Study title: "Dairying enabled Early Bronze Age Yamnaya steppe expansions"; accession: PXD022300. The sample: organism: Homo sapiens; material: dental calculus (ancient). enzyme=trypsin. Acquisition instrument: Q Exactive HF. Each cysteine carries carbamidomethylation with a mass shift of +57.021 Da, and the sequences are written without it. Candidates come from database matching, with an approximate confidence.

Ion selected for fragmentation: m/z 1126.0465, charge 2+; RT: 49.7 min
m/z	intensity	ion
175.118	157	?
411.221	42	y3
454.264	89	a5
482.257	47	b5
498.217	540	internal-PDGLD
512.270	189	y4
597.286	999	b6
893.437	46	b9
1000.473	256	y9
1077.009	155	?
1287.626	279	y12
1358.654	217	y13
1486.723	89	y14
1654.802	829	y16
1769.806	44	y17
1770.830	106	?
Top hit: VPDGLDPAQASSITCAGVTTYK, very likely
Chemical formula: C96H155N25O35S
Precursor mass error: -2.4 ppm
Intensity explained: 90%
Cleavages seen: 8 of 21
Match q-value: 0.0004
Observed mass: 2250.078 Da
Order not fixed by the main ion series: V1-L5, P7-A8, S11-I13, T14-V18, T20-K22